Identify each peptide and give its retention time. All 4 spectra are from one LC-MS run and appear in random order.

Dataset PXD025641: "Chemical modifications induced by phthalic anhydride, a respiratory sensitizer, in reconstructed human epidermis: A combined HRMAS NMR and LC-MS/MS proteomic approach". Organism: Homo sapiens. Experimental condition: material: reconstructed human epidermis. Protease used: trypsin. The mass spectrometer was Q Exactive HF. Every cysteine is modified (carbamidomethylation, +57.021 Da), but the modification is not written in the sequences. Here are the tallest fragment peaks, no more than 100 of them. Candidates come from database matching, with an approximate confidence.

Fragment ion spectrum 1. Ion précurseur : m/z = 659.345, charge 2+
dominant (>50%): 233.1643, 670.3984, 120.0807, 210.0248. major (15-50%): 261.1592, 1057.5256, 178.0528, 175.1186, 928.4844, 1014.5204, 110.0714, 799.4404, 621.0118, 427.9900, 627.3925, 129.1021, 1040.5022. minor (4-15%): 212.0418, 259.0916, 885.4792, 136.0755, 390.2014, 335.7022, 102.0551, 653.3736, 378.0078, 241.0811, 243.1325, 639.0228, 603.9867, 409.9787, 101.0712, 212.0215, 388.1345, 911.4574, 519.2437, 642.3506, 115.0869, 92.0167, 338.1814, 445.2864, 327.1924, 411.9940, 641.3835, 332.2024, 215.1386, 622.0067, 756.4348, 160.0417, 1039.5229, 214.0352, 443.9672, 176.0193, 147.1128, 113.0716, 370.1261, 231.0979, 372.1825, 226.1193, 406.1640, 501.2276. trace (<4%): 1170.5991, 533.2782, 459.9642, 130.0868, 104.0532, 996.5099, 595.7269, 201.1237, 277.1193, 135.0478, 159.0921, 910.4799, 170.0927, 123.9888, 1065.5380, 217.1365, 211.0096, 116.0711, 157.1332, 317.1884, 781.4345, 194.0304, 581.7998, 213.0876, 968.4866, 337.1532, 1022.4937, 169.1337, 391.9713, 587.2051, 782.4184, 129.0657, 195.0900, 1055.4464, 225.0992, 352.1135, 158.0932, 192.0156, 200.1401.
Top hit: FLEEEPQLR[Deamidated]R, good, 90%
Assigned peaks: {"immonium Q": 101.0712, "immonium E": 102.0551, "immonium F": 120.0807, "y1-NH3": 158.0932, "y1": 175.1186, "internal LE-CO": 215.1386, "internal PQ": 226.1193, "internal EE-CO": 231.0979, "a2": 233.1643, "internal EE-H2O": 241.0811, "internal LE": 243.1325, "internal EE": 259.0916, "b2": 261.1592, "y5-NH3²⁺": 327.1924, "y2": 332.2024, "y5²⁺": 335.7022, "internal EEE-H2O": 370.1261, "internal EEE": 388.1345, "b3": 390.2014, "y3": 445.2864, "b4": 519.2437, "y5-NH3": 653.3736, "y5": 670.3984, "y6-H2O": 781.4345, "y6-NH3": 782.4184, "y6": 799.4404, "y7-H2O": 910.4799, "y7-NH3": 911.4574, "y7": 928.4844, "y8-H2O": 1039.5229, "y8-NH3": 1040.5022, "y8": 1057.5256, "y9": 1170.5991}
RT: 79.2 min

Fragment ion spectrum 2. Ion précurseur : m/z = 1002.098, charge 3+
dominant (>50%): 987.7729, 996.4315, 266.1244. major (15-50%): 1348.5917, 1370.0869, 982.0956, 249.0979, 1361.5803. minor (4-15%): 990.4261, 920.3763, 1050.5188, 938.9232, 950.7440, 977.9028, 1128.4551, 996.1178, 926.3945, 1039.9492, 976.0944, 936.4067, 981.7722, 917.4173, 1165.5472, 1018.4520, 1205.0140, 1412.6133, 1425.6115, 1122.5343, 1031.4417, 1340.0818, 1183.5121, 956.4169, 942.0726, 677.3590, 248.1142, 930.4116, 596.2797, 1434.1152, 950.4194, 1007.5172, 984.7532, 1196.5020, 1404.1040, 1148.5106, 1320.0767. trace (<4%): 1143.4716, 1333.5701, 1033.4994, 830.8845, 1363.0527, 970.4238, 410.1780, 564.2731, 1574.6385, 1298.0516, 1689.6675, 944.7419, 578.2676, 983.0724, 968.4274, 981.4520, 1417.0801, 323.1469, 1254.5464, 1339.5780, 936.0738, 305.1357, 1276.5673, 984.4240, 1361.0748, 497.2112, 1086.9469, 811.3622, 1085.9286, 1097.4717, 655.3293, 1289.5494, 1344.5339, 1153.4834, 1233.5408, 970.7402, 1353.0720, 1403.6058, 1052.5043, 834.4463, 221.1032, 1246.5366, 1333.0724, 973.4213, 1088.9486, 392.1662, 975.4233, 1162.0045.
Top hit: HQGSSVSQDSDSERHSDDSER[Deamidated]LSGSASR, good, 90%
Assigned peaks: {"b2-H2O": 248.1142, "b2-NH3": 249.0979, "b2": 266.1244, "b3-H2O": 305.1357, "b3": 323.1469, "b4-H2O": 392.1662, "b4": 410.1780, "b5": 497.2112, "y6": 564.2731, "b6-H2O": 578.2676, "b6": 596.2797, "y7": 677.3590, "b8": 811.3622, "y15²⁺": 830.8845, "y8": 834.4463, "b17²⁺": 920.3763, "b9": 926.3945, "y17-NH3²⁺": 930.4116, "y17²⁺": 938.9232, "y27³⁺": 956.4169, "b18²⁺": 977.9028, "y18²⁺": 996.4315, "y19-NH3²⁺": 1031.4417, "y10-NH3": 1033.4994, "y19²⁺": 1039.9492, "y10": 1050.5188, "b20²⁺": 1085.9286, "y20-NH3²⁺": 1088.9486, "y20²⁺": 1097.4717, "b11": 1128.4551, "y11-NH3": 1148.5106, "y11": 1165.5472, "y22-NH3²⁺": 1196.5020, "y22²⁺": 1205.0140, "y23²⁺": 1254.5464, "y24-NH3²⁺": 1289.5494, "y24²⁺": 1298.0516, "y25-NH3²⁺": 1333.0724, "y25-NH3²⁺ iso1": 1333.5701, "b13": 1344.5339, "y26-H2O²⁺": 1361.0748, "y26-NH3²⁺": 1361.5803, "y26²⁺": 1370.0869, "y27-NH3²⁺": 1425.6115, "y27²⁺": 1434.1152}
RT: 35.6 min

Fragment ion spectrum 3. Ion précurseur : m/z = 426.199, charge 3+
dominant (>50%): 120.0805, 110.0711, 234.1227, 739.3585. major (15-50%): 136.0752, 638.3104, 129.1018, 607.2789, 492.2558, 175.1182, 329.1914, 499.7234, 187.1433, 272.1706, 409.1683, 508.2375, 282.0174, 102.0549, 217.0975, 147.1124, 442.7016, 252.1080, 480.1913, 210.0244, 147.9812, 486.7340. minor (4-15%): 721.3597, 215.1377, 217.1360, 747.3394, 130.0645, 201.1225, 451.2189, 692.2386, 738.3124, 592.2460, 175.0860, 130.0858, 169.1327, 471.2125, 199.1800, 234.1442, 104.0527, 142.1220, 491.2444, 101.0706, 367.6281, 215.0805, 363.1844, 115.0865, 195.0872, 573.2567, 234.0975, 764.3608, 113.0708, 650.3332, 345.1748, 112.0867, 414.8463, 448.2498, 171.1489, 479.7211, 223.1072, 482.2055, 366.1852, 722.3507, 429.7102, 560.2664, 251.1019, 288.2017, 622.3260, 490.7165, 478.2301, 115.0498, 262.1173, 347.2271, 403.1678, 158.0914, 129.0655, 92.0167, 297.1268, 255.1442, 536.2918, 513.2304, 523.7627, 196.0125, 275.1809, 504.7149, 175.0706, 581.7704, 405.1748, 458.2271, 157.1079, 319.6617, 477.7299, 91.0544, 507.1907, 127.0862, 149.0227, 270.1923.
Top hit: NFGGHR[Deamidated]DYGPR, good, 90%
Assigned peaks: {"immonium H": 110.0711, "immonium R-NH3": 112.0867, "internal GG": 115.0498, "immonium F": 120.0805, "immonium Y": 136.0752, "y1-H2O": 157.1079, "y1-NH3": 158.0914, "y1": 175.1182, "internal GH": 195.0872, "a2": 234.1227, "internal GGH": 252.1080, "y2-NH3": 255.1442, "b2": 262.1173, "y2": 272.1706, "y3": 329.1914, "y7-NH3²⁺": 442.7016, "y7²⁺": 451.2189, "y8-NH3²⁺": 471.2125, "y8²⁺": 479.7211, "y4": 492.2558, "y9-NH3²⁺": 499.7234, "y9²⁺": 508.2375, "y10-NH3²⁺": 573.2567, "y10²⁺": 581.7704, "y5": 607.2789, "y6-NH3": 747.3394, "y6": 764.3608}
RT: 41.5 min

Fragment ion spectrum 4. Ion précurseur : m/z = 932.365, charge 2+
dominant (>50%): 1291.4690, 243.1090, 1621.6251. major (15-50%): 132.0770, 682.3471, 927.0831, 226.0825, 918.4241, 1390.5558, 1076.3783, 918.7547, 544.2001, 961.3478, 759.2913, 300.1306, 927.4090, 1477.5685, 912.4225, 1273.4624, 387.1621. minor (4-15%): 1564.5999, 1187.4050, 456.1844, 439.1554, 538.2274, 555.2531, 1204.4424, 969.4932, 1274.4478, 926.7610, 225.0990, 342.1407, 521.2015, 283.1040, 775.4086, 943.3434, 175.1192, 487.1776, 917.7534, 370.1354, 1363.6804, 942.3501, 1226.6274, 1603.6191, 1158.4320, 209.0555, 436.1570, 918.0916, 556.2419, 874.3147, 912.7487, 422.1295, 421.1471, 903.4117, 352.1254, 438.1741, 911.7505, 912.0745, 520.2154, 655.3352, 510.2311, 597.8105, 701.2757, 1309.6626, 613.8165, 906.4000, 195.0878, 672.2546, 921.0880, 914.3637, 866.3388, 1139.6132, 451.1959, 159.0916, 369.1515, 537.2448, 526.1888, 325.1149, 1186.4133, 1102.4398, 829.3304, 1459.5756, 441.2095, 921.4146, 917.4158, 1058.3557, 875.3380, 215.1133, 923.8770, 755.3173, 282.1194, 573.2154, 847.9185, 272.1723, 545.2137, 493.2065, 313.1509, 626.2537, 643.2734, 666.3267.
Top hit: NQGSSVSQDSDSQGHSED, firm, 99%
Assigned peaks: {"internal GH": 195.0878, "a2": 215.1133, "b2-H2O": 225.0990, "b2-NH3": 226.0825, "b2": 243.1090, "b3-H2O": 282.1194, "b3-NH3": 283.1040, "b3": 300.1306, "b4-H2O": 369.1515, "b4-NH3": 370.1354, "b4": 387.1621, "b5-H2O": 456.1844, "y4": 487.1776, "y5-H2O": 526.1888, "y5": 544.2001, "b6-H2O": 555.2531, "b6-NH3": 556.2419, "b7-NH3": 643.2734, "y6": 672.2546, "y7": 759.2913, "y17-H2O²⁺": 866.3388, "y8": 874.3147, "y17²⁺": 875.3380, "y9-H2O": 943.3434, "y9": 961.3478, "y10": 1076.3783, "y11-NH3": 1187.4050, "y11": 1204.4424, "y12-H2O": 1273.4624, "y12-NH3": 1274.4478, "y12": 1291.4690, "y14": 1477.5685, "y15": 1564.5999, "y16-H2O": 1603.6191, "y16": 1621.6251}
RT: 24.8 min